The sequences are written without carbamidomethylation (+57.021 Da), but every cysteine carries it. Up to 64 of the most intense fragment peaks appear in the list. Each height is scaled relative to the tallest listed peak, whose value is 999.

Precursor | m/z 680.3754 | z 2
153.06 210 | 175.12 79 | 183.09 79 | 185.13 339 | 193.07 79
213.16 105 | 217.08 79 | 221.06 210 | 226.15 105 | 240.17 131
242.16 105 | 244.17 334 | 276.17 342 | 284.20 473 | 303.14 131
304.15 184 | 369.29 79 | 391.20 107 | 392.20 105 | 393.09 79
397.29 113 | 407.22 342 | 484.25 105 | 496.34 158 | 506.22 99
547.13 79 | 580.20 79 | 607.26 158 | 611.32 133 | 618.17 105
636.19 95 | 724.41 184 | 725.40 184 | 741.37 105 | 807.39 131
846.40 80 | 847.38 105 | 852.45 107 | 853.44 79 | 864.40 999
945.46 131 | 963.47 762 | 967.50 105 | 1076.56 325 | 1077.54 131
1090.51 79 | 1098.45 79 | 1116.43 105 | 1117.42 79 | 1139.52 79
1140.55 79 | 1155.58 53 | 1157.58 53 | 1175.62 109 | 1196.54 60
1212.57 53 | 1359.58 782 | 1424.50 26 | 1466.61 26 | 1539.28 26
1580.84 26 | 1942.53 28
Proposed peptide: IAVIVGTVTDDTR, secure
PTMs: none
Formula: C58H102N16O21
Theoretical neutral mass: 1358.7405 Da
Bond coverage: 10 of 12
Fragment ions: 175.12 (y(1)) | 185.13 (b(2)) | 217.08 (internal TD) | 276.17 (y(2)) | 284.20 (b(3)) | 391.20 (y(3)) | 397.29 (b(4)) | 506.22 (y(4)) | 607.26 (y(5)) | 807.39 (y(7)) | 846.40 (y(8)-H2O) | 847.38 (y(8)-NH3) | 864.40 (y(8)) | 945.46 (y(9)-H2O) | 963.47 (y(9)) | 1076.56 (y(10)) | 1175.62 (y(11))

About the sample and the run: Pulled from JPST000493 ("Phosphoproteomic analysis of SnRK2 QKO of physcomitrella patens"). Conditions of this sample: organism: Physcomitrella patens. The proteins underwent trypsin digestion. Acquired on TripleTOF 5600.